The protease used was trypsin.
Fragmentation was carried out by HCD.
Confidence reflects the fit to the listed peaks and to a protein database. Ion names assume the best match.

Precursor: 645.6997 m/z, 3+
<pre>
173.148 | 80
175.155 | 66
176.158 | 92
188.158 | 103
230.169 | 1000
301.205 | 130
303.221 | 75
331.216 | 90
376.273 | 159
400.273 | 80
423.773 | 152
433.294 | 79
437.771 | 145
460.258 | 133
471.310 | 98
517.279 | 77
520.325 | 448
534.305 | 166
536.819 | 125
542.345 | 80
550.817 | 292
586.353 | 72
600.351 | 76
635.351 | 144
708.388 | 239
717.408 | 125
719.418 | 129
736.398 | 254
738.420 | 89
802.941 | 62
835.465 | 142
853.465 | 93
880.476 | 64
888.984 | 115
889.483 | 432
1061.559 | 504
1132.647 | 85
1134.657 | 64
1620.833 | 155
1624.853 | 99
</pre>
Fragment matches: whole tag 230.169, a1 303.221, b1 331.216, y1 376.273, y2 433.294, b4^2 437.771, b2 460.258, b3 517.279, y3 520.325, b6^2 550.817, b7^2 600.351, y4 635.351, b9^2 708.388, y5 736.398, y10^2 738.420, y11^2 802.941, y6 835.465, y8 1061.559
Rank 1: [+229.1629]-TEGK[+229.1629]PEVTDSGK[+229.1629]
Chance of being right: 99%
PTMs: a TMT 6/10/11-plex tag on the N-terminus, a TMT 6/10/11-plex tag on K4 and a TMT 6/10/11-plex tag on K12; Chemical formula: C75[13C]12H146N17[15N]3O28; Theoretical neutral mass: 1934.0929 Da; Cleavages seen: 10 of 11; Observed mass: 1934.077 Da; Order taken from the database: P5-E6